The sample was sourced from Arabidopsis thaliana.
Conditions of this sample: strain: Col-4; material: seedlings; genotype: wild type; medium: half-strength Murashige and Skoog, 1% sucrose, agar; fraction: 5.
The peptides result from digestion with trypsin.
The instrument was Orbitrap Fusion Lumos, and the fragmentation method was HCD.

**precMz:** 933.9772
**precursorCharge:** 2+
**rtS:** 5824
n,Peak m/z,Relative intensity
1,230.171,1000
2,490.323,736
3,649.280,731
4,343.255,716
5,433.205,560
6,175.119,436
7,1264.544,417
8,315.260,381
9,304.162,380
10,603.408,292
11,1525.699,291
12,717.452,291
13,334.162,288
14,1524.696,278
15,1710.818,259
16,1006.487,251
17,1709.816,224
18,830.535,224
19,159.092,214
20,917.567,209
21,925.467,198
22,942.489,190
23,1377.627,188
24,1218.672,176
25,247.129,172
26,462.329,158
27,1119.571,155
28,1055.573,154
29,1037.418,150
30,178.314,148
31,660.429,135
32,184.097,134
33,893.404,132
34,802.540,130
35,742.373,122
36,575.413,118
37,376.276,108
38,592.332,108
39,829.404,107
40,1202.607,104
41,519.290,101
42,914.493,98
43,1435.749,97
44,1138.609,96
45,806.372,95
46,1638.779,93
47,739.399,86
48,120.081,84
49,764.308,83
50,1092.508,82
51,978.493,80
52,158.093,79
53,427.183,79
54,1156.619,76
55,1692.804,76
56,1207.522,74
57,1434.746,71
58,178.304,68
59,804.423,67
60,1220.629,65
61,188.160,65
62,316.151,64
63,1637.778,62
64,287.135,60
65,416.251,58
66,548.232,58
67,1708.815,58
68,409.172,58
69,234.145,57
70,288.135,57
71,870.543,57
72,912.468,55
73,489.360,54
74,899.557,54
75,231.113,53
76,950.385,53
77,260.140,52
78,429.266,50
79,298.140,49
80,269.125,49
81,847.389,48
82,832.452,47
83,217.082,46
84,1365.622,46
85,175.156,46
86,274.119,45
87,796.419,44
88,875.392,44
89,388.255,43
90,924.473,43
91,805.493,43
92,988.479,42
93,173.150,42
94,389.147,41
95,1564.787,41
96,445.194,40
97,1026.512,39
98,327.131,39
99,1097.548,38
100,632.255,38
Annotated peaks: 175.119 (y1 +R); 304.162 (y2 +E); 433.205 (y3 +E); 548.232 (y4 +D); 649.280 (y5 +T); 764.308 (y6 +D); 950.385 (y7 +W); 1037.418 (y8 +S); 1207.522 (y10 +GI); 1264.544 (y11 +G); 1377.627 (y12 +I); 1524.696 (y13 +F); 343.255 (b1 +(tmt)-L); 490.323 (b2 +F); 603.408 (b3 +I); 660.429 (b4 +G); 717.452 (b5 +G); 830.535 (b6 +I); 917.567 (b7 +S); 1218.672 (b9 +WD); 1434.746 (b11 +TD); 158.093 (y1-NH3); 287.135 (y2-NH3); 632.255 (y5-NH3); 899.557 (b7-H2O); 315.260 (a1); 462.329 (a2); 575.413 (a3); 802.540 (a6); 925.467 (precursor-NH3²⁺); 217.082 (int. DT); 274.119 (int. SW); 389.147 (int. SWD); 120.081 (Imm-F); 159.092 (Imm-W); 230.171 (whole tag); 1435.749 (b11 13C); 1525.699 (y13 13C)
Hits:
#1 (tmt)-LFIGGISWDTDEER [99%]
Mods: a TMT 6/10/11-plex tag on the N-terminus
Explained intensity: 63%
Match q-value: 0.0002
Neutral mass: 1865.940 Da
Stretches of unproven order: none